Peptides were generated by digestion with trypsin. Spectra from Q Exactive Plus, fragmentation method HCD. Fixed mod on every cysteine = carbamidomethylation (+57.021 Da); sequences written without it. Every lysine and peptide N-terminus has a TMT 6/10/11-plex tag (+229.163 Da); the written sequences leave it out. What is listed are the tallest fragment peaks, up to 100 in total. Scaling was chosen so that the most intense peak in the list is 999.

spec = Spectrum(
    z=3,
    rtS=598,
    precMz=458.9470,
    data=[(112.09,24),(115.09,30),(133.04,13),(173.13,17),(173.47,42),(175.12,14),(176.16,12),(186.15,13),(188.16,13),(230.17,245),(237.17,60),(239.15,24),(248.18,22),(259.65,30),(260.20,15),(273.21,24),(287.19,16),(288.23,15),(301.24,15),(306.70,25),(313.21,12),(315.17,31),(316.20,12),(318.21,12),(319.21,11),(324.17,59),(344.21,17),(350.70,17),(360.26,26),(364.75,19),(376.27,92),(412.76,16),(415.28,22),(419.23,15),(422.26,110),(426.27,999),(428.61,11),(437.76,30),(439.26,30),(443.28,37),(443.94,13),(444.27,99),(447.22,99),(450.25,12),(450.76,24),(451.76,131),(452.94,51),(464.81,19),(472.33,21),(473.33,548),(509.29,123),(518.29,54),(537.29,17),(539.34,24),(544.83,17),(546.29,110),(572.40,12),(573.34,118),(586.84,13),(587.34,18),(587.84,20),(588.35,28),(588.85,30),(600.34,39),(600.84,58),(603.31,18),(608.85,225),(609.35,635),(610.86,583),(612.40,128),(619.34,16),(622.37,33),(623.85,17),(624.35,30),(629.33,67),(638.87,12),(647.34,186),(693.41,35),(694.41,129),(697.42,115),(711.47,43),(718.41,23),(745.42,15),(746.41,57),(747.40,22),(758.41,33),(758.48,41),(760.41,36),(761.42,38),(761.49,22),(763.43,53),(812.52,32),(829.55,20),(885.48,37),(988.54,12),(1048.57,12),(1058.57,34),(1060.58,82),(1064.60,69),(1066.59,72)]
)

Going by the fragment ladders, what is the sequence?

Precursor m/z = 458.9470, charge = 3+, neutral mass = 1373.819 Da.

The y-ion series, read from the C-terminus, with a start of 19.018 (water plus a proton):
y1 376.27: +357.25 = K(+229.16)
y2 473.33: +97.06 = P
y? 829.55: +356.22 = a gap of unknown composition
MH+ - last y ion: 545.28 = a gap (could be C(+57.02) + R, after taking off the terminal +229.16, in either order)

b ions read from the N-terminal end; the starting point is a proton (1.007):
b1 287.19: +286.18 = G with the terminal +229.16
b2 447.22: +160.03 = C(+57.02)
b3 546.29: +99.07 = V
b4 647.34: +101.05 = T
b5 746.41: +99.07 = V
Last b ion to whole peptide (MH+, less water): 610.41 = a gap of unknown composition

The complement of y 473.33 lies 156.09 from b 746.41: R

Match: GCVTVRPK, calculated mass 1373.822 Da.

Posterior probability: 0.99
Marked peaks: 112.09 -> R-NH3 immonium | 133.04 -> C(cam) immonium | 230.17 -> cleaved tag | 237.17 -> y2++ | 287.19 -> b1 | 306.70 -> y3-NH3++ | 364.75 -> y4++ | 376.27 -> y1 | 419.23 -> a2 | 447.22 -> b2 | 451.76 -> b6++ | 452.94 -> precursor-H2O+++ | 464.81 -> y6++ | 473.33 -> y2 | 518.29 -> a3 | 544.83 -> y7++ | 546.29 -> b3 | 612.40 -> y3-NH3 | 619.34 -> a4 | 629.33 -> b4-H2O | 647.34 -> b4 | 711.47 -> y4-NH3 | 718.41 -> a5 | 746.41 -> b5 | 812.52 -> y5-NH3 | 829.55 -> y5 | 885.48 -> b6-NH3